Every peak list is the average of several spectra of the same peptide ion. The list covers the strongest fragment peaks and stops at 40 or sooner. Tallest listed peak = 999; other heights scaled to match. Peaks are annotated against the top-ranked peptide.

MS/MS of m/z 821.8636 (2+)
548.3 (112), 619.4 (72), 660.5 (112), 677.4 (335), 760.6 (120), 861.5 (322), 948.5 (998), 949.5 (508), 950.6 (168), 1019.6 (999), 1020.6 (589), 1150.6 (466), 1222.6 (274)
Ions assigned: 677.4 = y(5), 861.5 = y(7), 948.5 = y(8), 949.5 = y(8) 13C, 1019.6 = y(9), 1020.6 = y(9) 13C, 1150.6 = y(10)
Possible sequences:
  YEEAMASLAQMENR (confidence 0.90)
Modifications: none | Calculated monoisotopic mass: 1641.7127 Da | Share of listed intensity explained: 83% | Bonds covered: 5 of 13

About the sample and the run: The sample was taken from Zea mays. Fragmentation mode: HCD. Fragment m/z values are accurate only to about 0.5.